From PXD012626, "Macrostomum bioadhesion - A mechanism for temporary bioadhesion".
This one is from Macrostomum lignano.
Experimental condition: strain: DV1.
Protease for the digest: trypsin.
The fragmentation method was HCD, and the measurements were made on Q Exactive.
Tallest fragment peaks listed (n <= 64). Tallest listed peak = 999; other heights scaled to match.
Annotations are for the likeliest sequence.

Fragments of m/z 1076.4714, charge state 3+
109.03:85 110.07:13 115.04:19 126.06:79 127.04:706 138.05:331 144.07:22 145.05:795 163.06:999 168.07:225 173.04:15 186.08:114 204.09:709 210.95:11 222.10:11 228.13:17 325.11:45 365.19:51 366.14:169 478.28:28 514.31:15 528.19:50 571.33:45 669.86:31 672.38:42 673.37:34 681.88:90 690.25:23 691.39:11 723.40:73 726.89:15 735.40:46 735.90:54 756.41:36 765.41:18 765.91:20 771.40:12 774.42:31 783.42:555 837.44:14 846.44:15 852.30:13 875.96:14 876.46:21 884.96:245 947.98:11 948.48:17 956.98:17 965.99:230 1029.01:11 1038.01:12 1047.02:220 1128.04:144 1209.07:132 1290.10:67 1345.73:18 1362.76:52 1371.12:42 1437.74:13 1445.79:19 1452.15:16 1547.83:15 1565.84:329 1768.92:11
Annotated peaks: y4+ at 514.31 | y5+ +G at 571.33 | y6+ +T at 672.38 | b2+ +VQ at 228.13 | b3+ +H at 365.19 | b4+ +L at 478.28 | b6+ +NV at 691.39 | b6-H2O+ at 673.37 | b7-H2O+ at 774.42 | HexNAc fragment oxonium at 138.05 | HexNAc fragment oxonium at 144.07 | HexNAc-2H2O oxonium at 168.07 | HexNAc-H2O oxonium at 186.08 | HexNAc oxonium at 204.09 | HexHexNAc oxonium at 366.14 | Hex2HexNAc oxonium at 528.19 | Y0++ at 681.88 | Y1++ at 783.42 | Y2++ at 884.96 | Y3++ at 965.99 | Y4++ at 1047.02 | Y5++ at 1128.04 | Y0+ at 1362.76 | Y1+ at 1565.84 | Y2+ at 1768.92 | imm. H at 110.07
Proposed peptides:
1. VQHLN(+1864.63)VTGPNRK [probable]
Mods: an N-glycan of composition HexNAc2Hex9 on N5
Formula: C128H215N23O72
Calculated monoisotopic mass: 3226.3869 Da
Precursor mass error: +1.7 ppm
Share of listed intensity explained: 52%